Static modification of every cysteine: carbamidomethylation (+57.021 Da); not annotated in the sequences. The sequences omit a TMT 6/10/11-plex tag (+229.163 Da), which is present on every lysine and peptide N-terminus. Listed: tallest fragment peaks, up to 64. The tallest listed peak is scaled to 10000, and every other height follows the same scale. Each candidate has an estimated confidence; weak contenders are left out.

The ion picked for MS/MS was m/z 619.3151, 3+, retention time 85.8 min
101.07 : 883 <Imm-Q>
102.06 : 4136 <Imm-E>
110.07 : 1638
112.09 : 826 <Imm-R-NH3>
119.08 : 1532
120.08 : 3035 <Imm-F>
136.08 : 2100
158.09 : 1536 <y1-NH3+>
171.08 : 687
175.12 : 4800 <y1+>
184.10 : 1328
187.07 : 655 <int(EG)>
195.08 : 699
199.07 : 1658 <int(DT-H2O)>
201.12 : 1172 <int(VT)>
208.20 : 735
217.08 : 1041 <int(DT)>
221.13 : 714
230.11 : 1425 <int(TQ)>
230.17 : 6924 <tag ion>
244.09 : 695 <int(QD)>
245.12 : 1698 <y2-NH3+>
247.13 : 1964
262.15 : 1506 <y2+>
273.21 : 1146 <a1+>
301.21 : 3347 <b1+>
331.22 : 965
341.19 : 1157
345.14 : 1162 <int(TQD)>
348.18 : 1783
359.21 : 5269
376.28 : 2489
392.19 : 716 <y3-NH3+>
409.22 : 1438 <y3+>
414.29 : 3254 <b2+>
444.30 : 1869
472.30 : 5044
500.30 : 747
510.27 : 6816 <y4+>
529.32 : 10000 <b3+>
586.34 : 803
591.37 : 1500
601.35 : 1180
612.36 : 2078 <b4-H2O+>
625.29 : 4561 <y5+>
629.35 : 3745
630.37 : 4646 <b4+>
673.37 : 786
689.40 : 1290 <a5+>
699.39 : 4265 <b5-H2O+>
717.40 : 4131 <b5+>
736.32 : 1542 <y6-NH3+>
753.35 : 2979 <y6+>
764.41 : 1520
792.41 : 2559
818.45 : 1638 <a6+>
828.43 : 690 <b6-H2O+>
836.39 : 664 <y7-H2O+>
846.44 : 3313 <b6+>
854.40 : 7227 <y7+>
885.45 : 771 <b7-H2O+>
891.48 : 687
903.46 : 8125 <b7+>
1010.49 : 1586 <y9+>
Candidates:
#1 ALDTSEGVTQDTFSR | firm
Modified residues: only the fixed ones
Elemental formula: C75[13C]4H127N20[15N]O30
Calculated mass: 1854.9162 Da
Precursor error: +3.9 ppm
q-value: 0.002
Measured neutral mass: 1854.923 Da
Termini: one end was not made by the enzyme
Residues whose order the peaks leave open: none

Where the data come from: Sampled organism(s): Mus musculus. The sample: material: heart; mixed conditions: sexes and strains or genotypes in one TMT set; fraction: 3. Proteins were cut into peptides with trypsin. Fragmentation: HCD; instrument: Q Exactive HF.